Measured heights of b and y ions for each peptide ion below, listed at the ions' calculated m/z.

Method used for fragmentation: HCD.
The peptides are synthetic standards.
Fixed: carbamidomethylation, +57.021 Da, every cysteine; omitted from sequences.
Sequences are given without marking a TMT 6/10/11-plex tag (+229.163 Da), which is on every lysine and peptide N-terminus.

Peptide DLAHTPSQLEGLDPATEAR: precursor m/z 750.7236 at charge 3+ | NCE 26
MZ 175.119 INT 13 <y1>
MZ 246.156 INT 11 <y2>
MZ 322.672 INT 2 <y6^2+>
MZ 333.692 INT 20 <b4^2+>
MZ 345.197 INT 9 <b1>
MZ 384.216 INT 26 <b5^2+>
MZ 432.742 INT 3 <b6^2+>
MZ 458.281 INT 5 <b2>
MZ 476.258 INT 12 <b7^2+>
MZ 529.318 INT 34 <b3>
MZ 540.288 INT 24 <b8^2+>
MZ 547.283 INT 2 <y5>
MZ 596.830 INT 16 <b9^2+>
MZ 644.336 INT 100 <y6>
MZ 661.351 INT 13 <b10^2+>
MZ 666.377 INT 29 <b4>
MZ 689.862 INT 12 <b11^2+>
MZ 742.373 INT 8 <y14^2+>
MZ 746.404 INT 2 <b12^2+>
MZ 759.363 INT 13 <y7>

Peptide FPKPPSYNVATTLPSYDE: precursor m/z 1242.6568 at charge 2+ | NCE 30
MZ 148.060 INT 1 <y1>
MZ 263.087 INT 6 <y2>
MZ 377.239 INT 26 <b1>
MZ 426.151 INT 9 <y3>
MZ 474.291 INT 1 <b2>
MZ 513.183 INT 4 <y4>
MZ 610.235 INT 100 <y5>
MZ 723.320 INT 13 <y6>
MZ 744.934 INT 31 <b9^2+>
MZ 780.453 INT 40 <b10^2+>
MZ 830.977 INT 38 <b11^2+>
MZ 831.549 INT 23 <b3>
MZ 881.501 INT 47 <b12^2+>
MZ 938.043 INT 21 <b13^2+>
MZ 1030.085 INT 2 <b15^2+>
MZ 1169.130 INT 2 <b17^2+>
MZ 1275.750 INT 2 <b7>
MZ 1389.793 INT 1 <b8>
MZ 1488.861 INT 1 <b9>
MZ 1559.899 INT 1 <b10>

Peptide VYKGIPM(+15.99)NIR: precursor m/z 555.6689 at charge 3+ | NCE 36
MZ 175.119 INT 46 <y1>
MZ 329.239 INT 15 <b1>
MZ 425.284 INT 8 <b3^2+>
MZ 453.794 INT 31 <b4^2+>
MZ 510.336 INT 100 <b5^2+>
MZ 632.380 INT 8 <b7^2+>
MZ 646.334 INT 8 <y5>
MZ 689.402 INT 15 <b8^2+>

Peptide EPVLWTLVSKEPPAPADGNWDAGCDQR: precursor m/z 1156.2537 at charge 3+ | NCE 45
MZ 175.119 INT 23 <y1>
MZ 303.178 INT 100 <y2>
MZ 359.213 INT 84 <b1>
MZ 418.204 INT 3 <y3>
MZ 456.266 INT 30 <b2>
MZ 555.334 INT 48 <b3>
MZ 578.235 INT 3 <y4>
MZ 635.257 INT 6 <y5>
MZ 668.418 INT 46 <b4>
MZ 706.294 INT 62 <y6>
MZ 806.497 INT 2 <b10^2+>
MZ 821.321 INT 6 <y7>
MZ 854.497 INT 18 <b5>
MZ 871.019 INT 2 <b11^2+>
MZ 955.545 INT 17 <b6>
MZ 1007.400 INT 4 <y8>
MZ 1068.629 INT 7 <b7>
MZ 1121.443 INT 2 <y9>
MZ 1167.698 INT 5 <b8>
MZ 1178.464 INT 32 <y10>
MZ 1254.729 INT 1 <b9>
MZ 1293.491 INT 2 <y11>
MZ 1461.581 INT 4 <y13>
MZ 1532.618 INT 1 <y14>
MZ 1629.671 INT 2 <y15>
MZ 1726.724 INT 2 <y16>

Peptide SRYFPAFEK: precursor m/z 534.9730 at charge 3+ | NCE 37
MZ 237.155 INT 43 <b2^2+>
MZ 317.202 INT 3 <b1>
MZ 318.687 INT 18 <b3^2+>
MZ 326.697 INT 3 <y3^2+>
MZ 376.276 INT 75 <y1>
MZ 392.221 INT 21 <b4^2+>
MZ 410.742 INT 17 <y5^2+>
MZ 440.748 INT 37 <b5^2+>
MZ 473.303 INT 7 <b2>
MZ 476.266 INT 35 <b6^2+>
MZ 484.276 INT 2 <y6^2+>
MZ 505.318 INT 78 <y2>
MZ 549.800 INT 21 <b7^2+>
MZ 614.322 INT 22 <b8^2+>
MZ 636.367 INT 6 <b3>
MZ 643.858 INT 2 <y8^2+>
MZ 652.387 INT 100 <y3>
MZ 783.435 INT 14 <b4>
MZ 820.477 INT 70 <y5>
MZ 880.488 INT 3 <b5>
MZ 951.525 INT 16 <b6>
MZ 967.545 INT 9 <y6>
MZ 1098.593 INT 7 <b7>
MZ 1130.608 INT 5 <y7>
MZ 1227.636 INT 9 <b8>

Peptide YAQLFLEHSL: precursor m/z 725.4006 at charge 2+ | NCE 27
MZ 110.071 INT 38 <Imm-H>
MZ 219.134 INT 3 <y2>
MZ 356.193 INT 50 <y3>
MZ 393.234 INT 4 <b1>
MZ 464.271 INT 3 <b2>
MZ 485.235 INT 13 <y4>
MZ 592.329 INT 6 <b3>
MZ 598.320 INT 6 <y5>
MZ 616.337 INT 98 <b8^2+>
MZ 659.853 INT 100 <b9^2+>
MZ 705.413 INT 16 <b4>
MZ 745.388 INT 3 <y6>
MZ 852.482 INT 19 <b5>
MZ 858.472 INT 1 <y7>
MZ 965.566 INT 17 <b6>
MZ 1057.568 INT 1 <y9>
MZ 1094.608 INT 50 <b7>
MZ 1231.667 INT 1 <b8>

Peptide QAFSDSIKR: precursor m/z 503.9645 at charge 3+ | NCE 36
MZ 120.081 INT 9 <Imm-F>
MZ 175.119 INT 29 <y1>
MZ 358.229 INT 16 <b1>
MZ 366.750 INT 100 <y4^2+>
MZ 429.266 INT 18 <b2>
MZ 541.314 INT 4 <y7^2+>
MZ 576.334 INT 9 <b3>
MZ 576.832 INT 11 <y8^2+>
MZ 663.366 INT 4 <b4>
MZ 668.387 INT 20 <b8^2+>
MZ 732.493 INT 2 <y4>
MZ 778.393 INT 42 <b5>
MZ 865.425 INT 7 <b6>
MZ 934.552 INT 2 <y6>
MZ 978.509 INT 2 <b7>
MZ 1152.657 INT 4 <y8>

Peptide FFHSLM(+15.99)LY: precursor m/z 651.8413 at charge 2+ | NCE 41
MZ 182.081 INT 4 <y1>
MZ 295.165 INT 3 <y2>
MZ 374.703 INT 86 <b4^2+>
MZ 377.239 INT 34 <b1>
MZ 431.245 INT 9 <b5^2+>
MZ 504.762 INT 5 <b6^2+>
MZ 524.307 INT 100 <b2>
MZ 661.366 INT 30 <b3>
MZ 748.398 INT 23 <b4>
MZ 861.482 INT 5 <b5>

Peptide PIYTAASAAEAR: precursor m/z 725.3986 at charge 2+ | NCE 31
MZ 175.119 INT 36 <y1>
MZ 246.156 INT 100 <y2>
MZ 327.223 INT 3 <b1>
MZ 375.199 INT 2 <y3>
MZ 440.307 INT 42 <b2>
MZ 446.236 INT 3 <y4>
MZ 517.273 INT 5 <y5>
MZ 603.370 INT 24 <b3>
MZ 604.305 INT 5 <y6>
MZ 675.342 INT 10 <y7>
MZ 704.418 INT 20 <b4>
MZ 746.379 INT 14 <y8>
MZ 775.455 INT 13 <b5>
MZ 846.492 INT 13 <b6>
MZ 847.427 INT 21 <y9>
MZ 933.524 INT 8 <b7>
MZ 1004.561 INT 7 <b8>
MZ 1010.490 INT 25 <y10>
MZ 1075.599 INT 12 <b9>
MZ 1123.574 INT 9 <y11>
MZ 1204.641 INT 23 <b10>
MZ 1275.678 INT 5 <b11>

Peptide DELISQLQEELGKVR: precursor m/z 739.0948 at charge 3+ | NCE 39
MZ 175.119 INT 77 <y1>
MZ 274.187 INT 11 <y2>
MZ 316.226 INT 3 <y3^2+>
MZ 344.737 INT 14 <y4^2+>
MZ 345.197 INT 59 <b1>
MZ 401.279 INT 62 <y5^2+>
MZ 465.800 INT 46 <y6^2+>
MZ 474.240 INT 74 <b2>
MZ 530.322 INT 10 <y7^2+>
MZ 587.324 INT 100 <b3>
MZ 594.351 INT 15 <y8^2+>
MZ 631.445 INT 3 <y3>
MZ 650.893 INT 17 <y9^2+>
MZ 688.467 INT 23 <y4>
MZ 700.408 INT 72 <b4>
MZ 714.922 INT 5 <y10^2+>
MZ 758.438 INT 26 <y11^2+>
MZ 787.440 INT 27 <b5>
MZ 801.551 INT 17 <y5>
MZ 814.980 INT 13 <y12^2+>
MZ 871.522 INT 11 <y13^2+>
MZ 915.498 INT 33 <b6>
MZ 930.593 INT 11 <y6>
MZ 936.044 INT 10 <y14^2+>
MZ 971.549 INT 7 <b13^2+>
MZ 1021.083 INT 13 <b14^2+>
MZ 1028.583 INT 14 <b7>
MZ 1059.636 INT 18 <y7>
MZ 1156.641 INT 4 <b8>
MZ 1187.695 INT 13 <y8>
MZ 1285.684 INT 2 <b9>
MZ 1300.779 INT 6 <y9>
MZ 1414.726 INT 1 <b10>
MZ 1515.869 INT 2 <y11>

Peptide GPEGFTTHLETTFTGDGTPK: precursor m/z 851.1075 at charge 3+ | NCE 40
MZ 287.192 INT 9 <b1>
MZ 316.202 INT 3 <y4^2+>
MZ 376.276 INT 28 <y1>
MZ 384.244 INT 1 <b2>
MZ 473.328 INT 100 <y2>
MZ 513.287 INT 17 <b3>
MZ 528.769 INT 23 <b8^2+>
MZ 570.308 INT 27 <b4>
MZ 574.376 INT 4 <y3>
MZ 585.311 INT 9 <b9^2+>
MZ 631.398 INT 25 <y4>
MZ 649.833 INT 12 <b10^2+>
MZ 691.854 INT 4 <y11^2+>
MZ 700.356 INT 1 <b11^2+>
MZ 717.377 INT 28 <b5>
MZ 746.425 INT 5 <y5>
MZ 803.446 INT 12 <y6>
MZ 818.425 INT 32 <b6>
MZ 904.494 INT 8 <y7>
MZ 919.472 INT 59 <b7>
MZ 1051.562 INT 4 <y8>
MZ 1056.531 INT 7 <b8>
MZ 1152.610 INT 2 <y9>
MZ 1169.615 INT 1 <b9>
MZ 1253.657 INT 2 <y10>
MZ 1298.658 INT 1 <b10>

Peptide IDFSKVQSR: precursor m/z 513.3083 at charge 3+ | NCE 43
MZ 175.119 INT 57 <y1>
MZ 262.151 INT 14 <y2>
MZ 343.254 INT 26 <b1>
MZ 390.210 INT 13 <y3>
MZ 423.772 INT 3 <y5^2+>
MZ 458.281 INT 86 <b2>
MZ 467.288 INT 8 <y6^2+>
MZ 489.278 INT 11 <y4>
MZ 525.323 INT 100 <b5^2+>
MZ 540.822 INT 78 <y7^2+>
MZ 574.858 INT 24 <b6^2+>
MZ 598.335 INT 28 <y8^2+>
MZ 605.350 INT 16 <b3>
MZ 638.887 INT 15 <b7^2+>
MZ 846.536 INT 2 <y5>
MZ 933.568 INT 3 <y6>
MZ 1080.636 INT 2 <y7>
MZ 1195.663 INT 4 <y8>

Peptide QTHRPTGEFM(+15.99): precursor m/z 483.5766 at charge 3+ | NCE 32
MZ 120.081 INT 11 <Imm-F>
MZ 166.053 INT 25 <y1>
MZ 313.122 INT 5 <y2>
MZ 358.229 INT 2 <b1>
MZ 376.722 INT 6 <b4^2+>
MZ 459.276 INT 2 <b2>
MZ 475.772 INT 1 <b6^2+>
MZ 504.283 INT 8 <b7^2+>
MZ 568.804 INT 100 <b8^2+>
MZ 596.335 INT 2 <b3>
MZ 642.338 INT 29 <b9^2+>
MZ 1136.601 INT 2 <b8>

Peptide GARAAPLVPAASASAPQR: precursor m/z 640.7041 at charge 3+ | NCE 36
MZ 175.119 INT 15 <y1>
MZ 257.669 INT 5 <b3^2+>
MZ 293.187 INT 4 <b4^2+>
MZ 328.706 INT 8 <b5^2+>
MZ 377.232 INT 15 <b6^2+>
MZ 400.230 INT 12 <y3>
MZ 433.774 INT 62 <b7^2+>
MZ 471.267 INT 7 <y4>
MZ 478.251 INT 22 <y10^2+>
MZ 483.308 INT 67 <b8^2+>
MZ 514.330 INT 1 <b3>
MZ 531.835 INT 14 <b9^2+>
MZ 558.299 INT 19 <y5>
MZ 567.353 INT 20 <b10^2+>
MZ 602.872 INT 13 <b11^2+>
MZ 629.337 INT 15 <y6>
MZ 646.388 INT 9 <b12^2+>
MZ 656.404 INT 3 <b5>
MZ 681.906 INT 4 <b13^2+>
MZ 716.369 INT 33 <y7>
MZ 725.422 INT 7 <b14^2+>
MZ 760.941 INT 2 <b15^2+>
MZ 787.406 INT 41 <y8>
MZ 858.443 INT 33 <y9>
MZ 866.541 INT 29 <b7>
MZ 873.497 INT 2 <b17^2+>
MZ 955.496 INT 100 <y10>
MZ 965.609 INT 37 <b8>
MZ 1054.564 INT 5 <y11>
MZ 1133.699 INT 1 <b10>
MZ 1167.648 INT 1 <y12>
MZ 1264.701 INT 4 <y13>
MZ 1335.738 INT 1 <y14>